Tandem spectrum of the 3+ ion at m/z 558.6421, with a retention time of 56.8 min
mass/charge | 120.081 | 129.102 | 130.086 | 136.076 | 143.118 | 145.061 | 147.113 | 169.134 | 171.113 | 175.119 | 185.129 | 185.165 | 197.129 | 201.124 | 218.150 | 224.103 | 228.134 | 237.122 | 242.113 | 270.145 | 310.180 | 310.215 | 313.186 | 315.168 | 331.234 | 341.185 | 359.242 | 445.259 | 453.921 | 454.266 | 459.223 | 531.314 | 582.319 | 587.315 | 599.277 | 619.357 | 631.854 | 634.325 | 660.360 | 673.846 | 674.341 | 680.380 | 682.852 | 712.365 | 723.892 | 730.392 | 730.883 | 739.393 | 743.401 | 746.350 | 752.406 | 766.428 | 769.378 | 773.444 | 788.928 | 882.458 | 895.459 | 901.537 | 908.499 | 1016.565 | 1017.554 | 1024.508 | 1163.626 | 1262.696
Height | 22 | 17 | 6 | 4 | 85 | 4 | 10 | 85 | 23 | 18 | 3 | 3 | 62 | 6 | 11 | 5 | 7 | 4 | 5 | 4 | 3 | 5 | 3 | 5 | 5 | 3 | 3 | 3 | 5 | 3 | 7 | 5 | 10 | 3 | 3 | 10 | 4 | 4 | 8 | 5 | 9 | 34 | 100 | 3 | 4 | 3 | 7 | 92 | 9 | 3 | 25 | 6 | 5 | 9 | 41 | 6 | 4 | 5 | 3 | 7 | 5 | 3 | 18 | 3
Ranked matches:
1) PVLPSREEFPYAIR, probability 0.99
Chemical formula: C78H120N20O21; Calculated monoisotopic mass: 1672.8937 Da; Precursor mass error: +6.4 ppm; Share of listed intensity explained: 56%; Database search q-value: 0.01; Residues the ladder does not order: S5-R6, P10-Y11, A12-I13
Matched peaks:
ion	m/z
imm F	120.08
imm Y	136.08
a2	169.13
y1	175.12
internal AI	185.13
b2	197.13
y5 2+	310.18
b3	310.22
y3	359.24
internal PSREE	599.28
y5	619.36
y10 2+	634.33
y11-H2O 2+	673.85
y11-NH3 2+	674.34
y11 2+	682.85
y12-H2O 2+	730.39
y12-NH3 2+	730.88
y12 2+	739.39
internal PSREEF	746.35
y6	766.43
y13 2+	788.93
y7	895.46
y8	1024.51

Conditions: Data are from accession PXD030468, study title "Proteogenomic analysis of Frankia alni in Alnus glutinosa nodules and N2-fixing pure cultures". Sample species: Frankia alni. Sample conditions: strain: ACN14a. Protein digestion was performed with trypsin. The mass spectrometer used for acquisition was Q Exactive HF.